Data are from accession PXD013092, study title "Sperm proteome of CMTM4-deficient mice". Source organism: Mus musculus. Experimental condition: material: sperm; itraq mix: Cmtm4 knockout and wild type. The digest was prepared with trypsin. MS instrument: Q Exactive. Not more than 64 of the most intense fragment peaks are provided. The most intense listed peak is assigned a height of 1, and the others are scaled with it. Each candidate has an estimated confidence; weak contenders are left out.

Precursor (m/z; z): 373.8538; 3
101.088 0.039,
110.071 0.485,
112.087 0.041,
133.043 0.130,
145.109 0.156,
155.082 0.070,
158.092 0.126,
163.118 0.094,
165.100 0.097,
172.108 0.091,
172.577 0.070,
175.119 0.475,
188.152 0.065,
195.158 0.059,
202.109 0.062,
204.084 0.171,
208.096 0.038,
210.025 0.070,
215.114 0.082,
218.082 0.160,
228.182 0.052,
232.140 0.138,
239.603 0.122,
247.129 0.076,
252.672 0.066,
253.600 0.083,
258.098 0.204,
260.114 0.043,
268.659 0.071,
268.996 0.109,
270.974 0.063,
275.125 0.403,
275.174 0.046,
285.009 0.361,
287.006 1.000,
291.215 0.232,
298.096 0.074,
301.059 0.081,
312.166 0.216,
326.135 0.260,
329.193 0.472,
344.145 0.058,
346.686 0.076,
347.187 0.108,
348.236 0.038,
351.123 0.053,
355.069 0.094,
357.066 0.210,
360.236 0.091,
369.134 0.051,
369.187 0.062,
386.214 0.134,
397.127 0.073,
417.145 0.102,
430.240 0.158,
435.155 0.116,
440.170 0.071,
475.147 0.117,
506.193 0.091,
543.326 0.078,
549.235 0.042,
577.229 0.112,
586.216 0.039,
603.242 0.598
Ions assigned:
ion	m/z
y(1)	175.12
y(2)	232.14
y(3)	329.19
y(3)++	165.10
y(4)	430.24
y(5)	543.33
b(2)	275.13
b(3)	435.16
b(3)++	218.08
b(4)	506.19
b(4)++	253.60
b(5)	577.23
y(1)-NH3	158.09
y(2)-NH3	215.11
y(3)-NH3	312.17
b(3)-H2O	417.15
a(2)	247.13
a(5)	549.24
int HC[Carbamidomethyl]A	369.13
int HC[Carbamidomethyl]AA	440.17
Imm-H	110.07
Imm-R-NH3	112.09
Imm-C(cam)	133.04
Candidates, best first:
1. HHC[Carbamidomethyl]AAITPGR (99%)
Modified residues: carbamidomethylation on C3 | Calculated monoisotopic mass: 1118.5403 Da | Backbone bonds with an ion: 8 of 9 | From protein: Golgi apparatus protein 1 (Glg1, Q61543) | Location: 1073-1082 | Species: Mus musculus | Observed mass: 1118.540 Da | Residues the ladder does not order: none